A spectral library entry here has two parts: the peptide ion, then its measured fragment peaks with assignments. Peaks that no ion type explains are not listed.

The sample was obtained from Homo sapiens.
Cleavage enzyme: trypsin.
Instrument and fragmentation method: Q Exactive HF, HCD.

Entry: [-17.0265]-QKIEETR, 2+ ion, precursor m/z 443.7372
- 74.061(7) <imm. T>
- 84.045(14) <a1>
- 84.081(84) <imm. K-NH3>
- 86.097(100) <imm. L/I>
- 101.071(12) <imm. Q>
- 102.055(15) <imm. E>
- 112.088(10) <imm. R-NH3>
- 158.092(8) <y1-NH3>
- 175.119(41) <y1>
- 222.124(17) <b2-H2O>
- 240.135(64) <b2>
- 243.135(5) <int IE>
- 276.167(36) <y2>
- 325.222(5) <a3>
- 335.209(13) <b3-H2O>
- 353.218(25) <b3>
- 387.200(5) <y3-H2O>
- 405.208(25) <y3>
- 434.728(13) <prec-H2O^2+>
- 482.258(4) <b4>
- 516.246(12) <y4-H2O>
- 534.252(69) <y4>
- 611.303(4) <b5>
- 647.336(55) <y5>
Posterior probability: 99%

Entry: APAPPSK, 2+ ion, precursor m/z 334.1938
- 60.045(5) <imm. S>
- 70.066(92) <imm. P>
- 84.081(100) <imm. K-NH3>
- 129.102(57) <y1-H2O>
- 130.086(21) <y1-NH3>
- 141.102(29) <a2>
- 147.113(28) <y1>
- 169.097(28) <b2>
- 214.629(4) <y4^2+>
- 240.135(4) <b3>
- 298.674(40) <y6^2+>
- 331.195(7) <y3>
- 428.251(43) <y4>
- 499.285(16) <y5>
- 596.342(5) <y6>
Posterior probability: 95%

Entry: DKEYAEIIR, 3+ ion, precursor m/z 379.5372
- 84.045(5) <imm. E-H2O>
- 84.081(10) <imm. K-NH3>
- 86.097(100) <imm. L/I>
- 102.055(6) <imm. E>
- 136.076(6) <imm. Y>
- 175.119(9) <y1>
- 199.181(5) <int II-CO>
- 201.147(1) <y3^2+>
- 226.118(11) <b2-H2O>
- 227.176(1) <int II>
- 244.131(2) <b2>
- 271.177(2) <y2-NH3>
- 288.204(9) <y2>
- 373.173(2) <b3>
- 401.287(11) <y3>
- 511.293(2) <y8^2+>
- 512.319(5) <y4-H2O>
- 530.331(8) <y4>
- 536.235(4) <b4>
- 607.273(2) <b5>
Posterior probability: 99%

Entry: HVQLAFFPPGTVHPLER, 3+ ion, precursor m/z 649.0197
- 175.119(85) <y1>
- 209.141(31) <a2>
- 237.131(37) <b2>
- 503.274(25) <y9^2+>
- 514.300(35) <y4>
- 549.312(26) <b5>
- 551.804(78) <y10^2+>
- 651.355(27) <y5>
- 696.384(64) <b6>
- 843.451(46) <b7>
- 908.478(26) <y8>
- 1005.546(100) <y9>
- 1076.568(28) <b10-H2O>
- 1102.607(49) <y10>
Posterior probability: 99%

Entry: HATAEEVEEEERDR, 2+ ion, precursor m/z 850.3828
- 175.119(74) <y1>
- 181.109(15) <a2>
- 209.103(54) <b2>
- 290.145(6) <y2>
- 310.151(8) <b3>
- 381.187(5) <b4>
- 428.238(6) <y3-H2O>
- 446.247(6) <y3>
- 510.233(11) <b5>
- 557.276(4) <y4-H2O>
- 575.291(10) <y4>
- 639.274(11) <b6>
- 704.335(8) <y5>
- 737.329(4) <y12-H2O^2+>
- 746.333(14) <y12^2+>
- 763.327(5) <b13^2+>
- 763.829(6) <b13^2+ 13C>
- 781.848(12) <y13^2+>
- 815.364(4) <y6-H2O>
- 816.354(5) <y6-NH3>
- 833.366(29) <y6>
- 841.376(57) <prec-H2O^2+>
- 841.872(100) <prec-NH3^2+>
- 867.385(9) <b8>
- 962.418(5) <y7>
- 996.434(7) <b9>
- 1044.465(5) <y8-NH3>
- 1061.486(8) <y8>
- 1125.475(6) <b10>
- 1173.505(4) <y9-NH3>
- 1190.532(6) <y9>
- 1254.514(6) <b11>
- 1302.553(4) <y10-NH3>
- 1319.573(4) <y10>
- 1373.595(6) <y11-NH3>
- 1390.608(4) <y11>
- 1410.615(4) <b12>
- 1473.653(6) <y12-H2O>
- 1474.646(13) <y12-NH3>
- 1491.660(9) <y12>
- 1525.647(48) <b13>
- 1545.667(7) <y13-NH3>
Posterior probability: 99%